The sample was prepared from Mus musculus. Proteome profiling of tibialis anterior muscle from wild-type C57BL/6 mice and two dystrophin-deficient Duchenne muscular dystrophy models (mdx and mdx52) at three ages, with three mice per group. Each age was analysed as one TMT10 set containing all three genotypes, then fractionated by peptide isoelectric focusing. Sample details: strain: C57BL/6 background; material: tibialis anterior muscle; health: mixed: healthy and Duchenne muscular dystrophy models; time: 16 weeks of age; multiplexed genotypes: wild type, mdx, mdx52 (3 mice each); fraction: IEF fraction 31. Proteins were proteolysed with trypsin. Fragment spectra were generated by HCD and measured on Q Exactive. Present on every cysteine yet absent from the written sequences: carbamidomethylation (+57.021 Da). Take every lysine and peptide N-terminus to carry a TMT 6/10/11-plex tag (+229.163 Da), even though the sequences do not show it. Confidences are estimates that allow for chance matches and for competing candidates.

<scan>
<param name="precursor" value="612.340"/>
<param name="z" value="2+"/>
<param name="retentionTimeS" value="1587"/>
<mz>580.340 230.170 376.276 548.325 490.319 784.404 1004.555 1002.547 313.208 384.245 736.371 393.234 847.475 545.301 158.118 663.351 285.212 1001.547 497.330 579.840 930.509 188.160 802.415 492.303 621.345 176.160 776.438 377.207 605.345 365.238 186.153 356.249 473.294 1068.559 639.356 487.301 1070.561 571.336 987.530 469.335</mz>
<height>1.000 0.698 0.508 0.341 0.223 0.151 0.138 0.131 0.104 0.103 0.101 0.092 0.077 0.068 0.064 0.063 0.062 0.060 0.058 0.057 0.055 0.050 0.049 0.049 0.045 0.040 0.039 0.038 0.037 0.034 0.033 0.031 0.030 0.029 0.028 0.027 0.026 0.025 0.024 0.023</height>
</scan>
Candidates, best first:
  M(ox)ALDGDK - near certain
Modifications: oxidation on M1
Theoretical neutral mass: 1222.6633 Da
Intensity explained: 65%
Backbone bonds with an ion: 5 of 6
Protein's organism: Mus musculus
Order taken from the database: G5-D6
Fragment ions: y1 +K (376.276) | y3 +GD (548.325) | y4 +D (663.351) | y5 +L (776.438) | y6 +A (847.475) | b1 +M(ox) (377.207) | y2-H2O (473.294) | b2-CH4SO (384.245) | b3-CH4SO (497.330) | b6-CH4SO (784.404) | prec-CH4SO^2 (580.340) | intact tag (230.170)